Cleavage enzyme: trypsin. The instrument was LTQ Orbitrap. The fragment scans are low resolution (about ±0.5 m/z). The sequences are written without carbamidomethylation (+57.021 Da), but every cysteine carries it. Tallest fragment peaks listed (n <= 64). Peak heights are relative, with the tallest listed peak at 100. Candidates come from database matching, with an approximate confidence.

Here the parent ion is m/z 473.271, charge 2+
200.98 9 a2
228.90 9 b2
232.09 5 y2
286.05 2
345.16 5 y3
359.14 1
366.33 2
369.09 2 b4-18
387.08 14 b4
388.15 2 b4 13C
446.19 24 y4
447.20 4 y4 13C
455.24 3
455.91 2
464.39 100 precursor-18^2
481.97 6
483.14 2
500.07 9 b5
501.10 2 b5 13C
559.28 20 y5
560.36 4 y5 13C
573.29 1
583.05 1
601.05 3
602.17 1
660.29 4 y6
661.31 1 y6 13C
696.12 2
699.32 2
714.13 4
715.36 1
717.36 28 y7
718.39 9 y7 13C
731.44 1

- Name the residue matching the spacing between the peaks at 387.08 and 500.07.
  The residue mass of leucine or isoleucine (L/I) is 113.08, which matches the gap of 112.99.

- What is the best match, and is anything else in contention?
  DLGTITLGR
Certainty: near certain
Runners-up: none found

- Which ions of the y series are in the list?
  y2, y3, y4, y5, y6 and y7.

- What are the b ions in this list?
  b2, b4 and b5.